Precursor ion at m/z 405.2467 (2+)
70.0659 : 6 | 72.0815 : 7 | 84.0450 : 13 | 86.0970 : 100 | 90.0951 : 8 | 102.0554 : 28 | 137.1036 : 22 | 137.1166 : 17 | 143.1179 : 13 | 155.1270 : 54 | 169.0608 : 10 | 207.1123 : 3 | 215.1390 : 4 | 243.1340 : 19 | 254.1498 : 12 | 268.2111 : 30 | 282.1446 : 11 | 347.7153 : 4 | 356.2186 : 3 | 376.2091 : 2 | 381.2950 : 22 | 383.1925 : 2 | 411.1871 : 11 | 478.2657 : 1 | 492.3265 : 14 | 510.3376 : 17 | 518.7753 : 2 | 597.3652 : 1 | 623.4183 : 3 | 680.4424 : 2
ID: TTPEIIK(+8.01)
Confidence: 0.98
Other contenders: nothing close
Theoretical neutral mass: 808.4786 Da
Precursor mass error: +0.3 ppm
Intensity explained: 79%
Backbone bonds with an ion: 4 of 6
Residues the ladder does not order: T1-P3
Annotated peaks: 155.1270 (y1), 268.2111 (y2), 381.2950 (y3), 510.3376 (y4), 137.1166 (y1-H2O), 492.3265 (y4-H2O), 282.1446 (b3-H2O), 411.1871 (b4-H2O), 215.1390 (internal EI-CO), 243.1340 (internal EI), 356.2186 (internal EII), 70.0659 (P immonium), 84.0450 (E-H2O immonium), 86.0970 (L/I immonium), 102.0554 (E immonium)

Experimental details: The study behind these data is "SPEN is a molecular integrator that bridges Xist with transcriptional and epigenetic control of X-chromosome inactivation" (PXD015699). Sample organism: Mus musculus. Sample details: material: nuclear extract; extract: GFP-trap immunoprecipitate. The digesting enzyme was trypsin. The instrument in this experiment was Q Exactive HF-X; ions were fragmented by HCD.